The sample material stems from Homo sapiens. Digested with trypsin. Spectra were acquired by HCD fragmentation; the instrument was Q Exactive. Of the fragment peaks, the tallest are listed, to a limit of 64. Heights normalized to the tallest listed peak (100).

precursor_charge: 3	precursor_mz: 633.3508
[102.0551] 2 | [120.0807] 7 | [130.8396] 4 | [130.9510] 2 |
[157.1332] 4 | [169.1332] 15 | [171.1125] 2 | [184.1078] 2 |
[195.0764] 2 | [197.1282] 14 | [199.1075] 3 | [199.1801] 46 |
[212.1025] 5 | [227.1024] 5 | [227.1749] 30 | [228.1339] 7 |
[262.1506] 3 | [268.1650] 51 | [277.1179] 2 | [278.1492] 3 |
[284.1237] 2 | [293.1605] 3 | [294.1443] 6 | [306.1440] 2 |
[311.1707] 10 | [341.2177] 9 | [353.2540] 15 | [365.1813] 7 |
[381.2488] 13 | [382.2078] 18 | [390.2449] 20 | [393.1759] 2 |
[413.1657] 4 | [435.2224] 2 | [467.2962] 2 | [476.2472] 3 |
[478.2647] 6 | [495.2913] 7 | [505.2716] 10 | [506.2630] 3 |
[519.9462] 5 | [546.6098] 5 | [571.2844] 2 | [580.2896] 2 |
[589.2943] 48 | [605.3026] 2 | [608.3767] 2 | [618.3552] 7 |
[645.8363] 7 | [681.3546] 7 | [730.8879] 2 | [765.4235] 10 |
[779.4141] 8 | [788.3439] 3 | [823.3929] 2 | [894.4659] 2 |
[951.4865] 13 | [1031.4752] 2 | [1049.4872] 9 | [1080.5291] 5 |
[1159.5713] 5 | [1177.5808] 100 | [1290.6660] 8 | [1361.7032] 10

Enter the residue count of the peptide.
It has 17 residues.

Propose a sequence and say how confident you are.
ILNPVAIPEGQ(deam)FIDSRK
Match confidence: confident

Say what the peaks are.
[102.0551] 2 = imm E | [120.0807] 7 = imm F | [130.8396] 4 = unassigned | [130.9510] 2 = unassigned |
[157.1332] 4 = unassigned | [169.1332] 15 = internal PV-CO | [171.1125] 2 = internal VA | [184.1078] 2 = internal NP-CO |
[195.0764] 2 = unassigned | [197.1282] 14 = internal PV | [199.1075] 3 = internal PE-CO | [199.1801] 46 = a2 |
[212.1025] 5 = internal NP | [227.1024] 5 = internal PE | [227.1749] 30 = b2 | [228.1339] 7 = internal LN |
[262.1506] 3 = unassigned | [268.1650] 51 = internal PVA | [277.1179] 2 = internal Q(deam)F | [278.1492] 3 = unassigned |
[284.1237] 2 = internal PEG | [293.1605] 3 = unassigned | [294.1443] 6 = unassigned | [306.1440] 2 = unassigned |
[311.1707] 10 = internal NPV | [341.2177] 9 = b3 | [353.2540] 15 = unassigned | [365.1813] 7 = unassigned |
[381.2488] 13 = internal PVAI | [382.2078] 18 = internal NPVA | [390.2449] 20 = y3 | [393.1759] 2 = unassigned |
[413.1657] 4 = internal PEGQ(deam) | [435.2224] 2 = unassigned | [467.2962] 2 = unassigned | [476.2472] 3 = y8²⁺ |
[478.2647] 6 = unassigned | [495.2913] 7 = unassigned | [505.2716] 10 = y4 | [506.2630] 3 = unassigned |
[519.9462] 5 = y14³⁺ | [546.6098] 5 = unassigned | [571.2844] 2 = unassigned | [580.2896] 2 = y10-H2O²⁺ |
[589.2943] 48 = y10²⁺ | [605.3026] 2 = unassigned | [608.3767] 2 = b6 | [618.3552] 7 = y5 |
[645.8363] 7 = y11²⁺ | [681.3546] 7 = y12²⁺ | [730.8879] 2 = y13²⁺ | [765.4235] 10 = y6 |
[779.4141] 8 = y14²⁺ | [788.3439] 3 = unassigned | [823.3929] 2 = unassigned | [894.4659] 2 = y7 |
[951.4865] 13 = y8 | [1031.4752] 2 = unassigned | [1049.4872] 9 = unassigned | [1080.5291] 5 = y9 |
[1159.5713] 5 = y10-H2O | [1177.5808] 100 = y10 | [1290.6660] 8 = y11 | [1361.7032] 10 = y12